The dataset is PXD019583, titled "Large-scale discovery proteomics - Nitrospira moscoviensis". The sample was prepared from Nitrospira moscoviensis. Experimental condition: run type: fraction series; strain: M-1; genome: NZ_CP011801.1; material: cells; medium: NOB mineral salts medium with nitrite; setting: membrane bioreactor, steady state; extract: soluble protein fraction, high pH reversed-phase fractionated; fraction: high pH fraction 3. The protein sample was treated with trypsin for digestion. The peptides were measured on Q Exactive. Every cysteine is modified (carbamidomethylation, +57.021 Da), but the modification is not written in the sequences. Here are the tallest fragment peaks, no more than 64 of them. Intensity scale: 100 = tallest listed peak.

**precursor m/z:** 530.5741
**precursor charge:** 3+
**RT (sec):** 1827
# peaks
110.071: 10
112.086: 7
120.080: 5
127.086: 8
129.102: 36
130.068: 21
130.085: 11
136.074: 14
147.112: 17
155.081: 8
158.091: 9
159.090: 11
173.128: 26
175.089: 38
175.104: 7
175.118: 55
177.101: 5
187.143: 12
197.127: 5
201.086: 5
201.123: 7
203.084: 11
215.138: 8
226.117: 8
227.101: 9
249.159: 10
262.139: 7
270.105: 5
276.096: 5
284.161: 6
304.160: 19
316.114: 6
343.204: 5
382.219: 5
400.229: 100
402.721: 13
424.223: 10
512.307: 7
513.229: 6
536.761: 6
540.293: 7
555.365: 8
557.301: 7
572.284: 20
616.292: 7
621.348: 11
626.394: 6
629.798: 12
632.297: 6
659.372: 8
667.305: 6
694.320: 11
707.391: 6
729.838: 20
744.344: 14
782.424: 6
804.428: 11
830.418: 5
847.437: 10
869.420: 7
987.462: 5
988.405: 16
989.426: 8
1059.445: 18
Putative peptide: MAEDAWNTRDPQR
How sure: confident
Not ruled out: none in contention
Mods: none; Calculated mass: 1588.7052 Da
What each peak is:
mz,ion
400.229,y3
175.118,y1
175.089,a2
572.284,y9 2+
729.838,y12 2+
629.798,y10 2+
159.090,immonium W
694.320,y11 2+
203.084,b2
158.091,y1-NH3
869.420,y7-NH3
112.086,immonium R-NH3
316.114,int AED
536.761,y8 2+
382.219,y3-H2O